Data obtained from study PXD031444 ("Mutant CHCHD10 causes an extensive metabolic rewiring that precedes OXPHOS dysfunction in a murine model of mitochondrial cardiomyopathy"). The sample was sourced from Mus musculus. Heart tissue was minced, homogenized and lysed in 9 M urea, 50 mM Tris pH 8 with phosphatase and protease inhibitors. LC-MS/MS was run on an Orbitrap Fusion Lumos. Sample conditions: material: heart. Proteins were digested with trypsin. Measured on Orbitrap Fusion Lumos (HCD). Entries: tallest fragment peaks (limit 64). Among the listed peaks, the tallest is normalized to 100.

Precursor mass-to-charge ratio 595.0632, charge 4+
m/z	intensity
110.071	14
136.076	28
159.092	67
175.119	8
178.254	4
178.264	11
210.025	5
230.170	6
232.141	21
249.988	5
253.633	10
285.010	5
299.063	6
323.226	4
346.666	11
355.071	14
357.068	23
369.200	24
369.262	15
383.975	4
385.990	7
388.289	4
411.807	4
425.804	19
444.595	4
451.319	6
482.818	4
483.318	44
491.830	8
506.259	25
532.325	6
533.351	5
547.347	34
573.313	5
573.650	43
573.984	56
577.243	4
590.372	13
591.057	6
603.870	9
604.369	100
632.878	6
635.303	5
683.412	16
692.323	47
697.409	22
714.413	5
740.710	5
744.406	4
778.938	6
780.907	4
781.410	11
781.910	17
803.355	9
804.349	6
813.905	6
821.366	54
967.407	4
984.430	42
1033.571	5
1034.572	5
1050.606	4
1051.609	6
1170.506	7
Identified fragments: 175.119 [y1], 232.141 [y2], 369.200 [y3], 506.259 [y4], 253.633 [y4++], 635.303 [y5], 692.323 [y6], 346.666 [y6++], 821.366 [y7], 984.430 [y8], 1170.506 [y9], 369.262 [b1++], 425.804 [b2++], 483.318 [b3++], 547.347 [b4++], 604.369 [b5++], 697.409 [b6++], 778.938 [b7++], 803.355 [y7-H2O], 967.407 [y8-NH3], 577.243 [y9-NH3++], 110.071 [imm(H)], 136.076 [imm(Y)], 159.092 [imm(W)]
Top hit: [TMTpro]-K[TMTpro]IDQNWYEGEHHGR
Chance of being right: 99%
Modifications: a TMTpro tag on the N-terminus and a TMTpro tag on K1
Chemical formula: C93[13C]14H159N27[15N]4O30
Precursor mass error: +0.7 ppm
Matched intensity: 63%
Backbone bonds with an ion: 13 of 13
Organism: Mus musculus
Order not shown by the fragments: none